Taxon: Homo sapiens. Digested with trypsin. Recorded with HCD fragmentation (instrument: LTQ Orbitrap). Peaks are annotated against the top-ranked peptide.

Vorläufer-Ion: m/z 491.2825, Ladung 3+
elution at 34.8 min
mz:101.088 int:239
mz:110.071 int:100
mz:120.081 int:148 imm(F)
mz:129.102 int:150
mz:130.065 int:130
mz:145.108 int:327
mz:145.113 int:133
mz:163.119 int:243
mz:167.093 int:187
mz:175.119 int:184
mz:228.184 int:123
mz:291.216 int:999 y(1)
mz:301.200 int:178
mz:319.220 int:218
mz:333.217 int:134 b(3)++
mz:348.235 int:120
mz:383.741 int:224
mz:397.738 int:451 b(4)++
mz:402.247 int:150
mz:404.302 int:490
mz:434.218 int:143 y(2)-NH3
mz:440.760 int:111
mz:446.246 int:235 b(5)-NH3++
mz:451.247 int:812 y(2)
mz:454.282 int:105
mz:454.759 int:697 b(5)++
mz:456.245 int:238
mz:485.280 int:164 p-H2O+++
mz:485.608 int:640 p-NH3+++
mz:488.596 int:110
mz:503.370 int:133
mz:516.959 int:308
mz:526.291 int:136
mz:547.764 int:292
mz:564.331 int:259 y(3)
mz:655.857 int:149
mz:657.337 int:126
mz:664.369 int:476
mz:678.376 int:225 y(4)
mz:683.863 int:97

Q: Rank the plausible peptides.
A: [iTRAQ4plex]-TK[iTRAQ4plex]FENLC[Carbamidomethyl]K[iTRAQ4plex]
Confidence: 0.99
Next best: n/a

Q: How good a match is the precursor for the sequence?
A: Computed m/z 491.2816, giving +1.8 ppm error.

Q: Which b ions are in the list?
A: b3, b4 and b5.